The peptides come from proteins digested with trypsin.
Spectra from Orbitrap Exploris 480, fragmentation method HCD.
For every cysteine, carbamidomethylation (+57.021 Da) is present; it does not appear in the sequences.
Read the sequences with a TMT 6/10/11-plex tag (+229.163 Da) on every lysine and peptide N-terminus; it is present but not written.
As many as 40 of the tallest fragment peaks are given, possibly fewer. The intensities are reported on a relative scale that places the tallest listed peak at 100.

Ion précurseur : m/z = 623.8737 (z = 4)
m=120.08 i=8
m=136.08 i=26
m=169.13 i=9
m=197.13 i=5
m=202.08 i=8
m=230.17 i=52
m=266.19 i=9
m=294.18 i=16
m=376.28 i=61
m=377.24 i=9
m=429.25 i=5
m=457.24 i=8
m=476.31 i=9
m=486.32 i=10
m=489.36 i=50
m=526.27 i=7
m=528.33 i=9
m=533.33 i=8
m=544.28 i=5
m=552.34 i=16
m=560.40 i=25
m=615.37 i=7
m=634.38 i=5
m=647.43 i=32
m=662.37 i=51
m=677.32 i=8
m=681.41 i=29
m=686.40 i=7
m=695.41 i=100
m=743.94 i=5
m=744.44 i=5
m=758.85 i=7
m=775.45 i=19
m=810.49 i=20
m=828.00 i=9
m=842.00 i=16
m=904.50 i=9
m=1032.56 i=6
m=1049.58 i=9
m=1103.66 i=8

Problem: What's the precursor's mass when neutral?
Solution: 2491.466 Da, found by subtracting 1.00728 from the m/z and multiplying the difference by 4.

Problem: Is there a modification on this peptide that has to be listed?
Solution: Negative.

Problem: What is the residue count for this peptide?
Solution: Its length is 16 residues.

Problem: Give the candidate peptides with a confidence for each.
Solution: FVGEIEQKPPVYSAIK
Confidence: firm

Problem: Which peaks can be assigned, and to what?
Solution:
imm. F: 120.08
imm. Y: 136.08
internal PV-CO: 169.13
internal PV: 197.13
cleaved tag: 230.17
internal PPV: 294.18
y1: 376.28
b1: 377.24
internal PPVY: 457.24
b2: 476.31
internal QK: 486.32
y2: 489.36
b3: 533.33
internal PPVYS: 544.28
y8++: 552.34
y3: 560.40
internal EQK: 615.37
a4: 634.38
y4: 647.43
b4: 662.37
b8-H2O++: 686.40
b8++: 695.41
b9++: 743.94
b9++ M+1: 744.44
b5: 775.45
y5: 810.49
b11++: 842.00
b6: 904.50
b7: 1032.56
y8: 1103.66

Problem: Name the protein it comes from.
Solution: tRNA pseudouridine synthase B (truB, A0A0N0ZXY5, Chryseobacterium indologenes), residues 120 to 135.

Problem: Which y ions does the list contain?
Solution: y1, y2, y3, y4, y5 and y8.

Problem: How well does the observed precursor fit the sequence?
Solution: That is an error of -0.1 ppm, since the calculated m/z is 623.8737.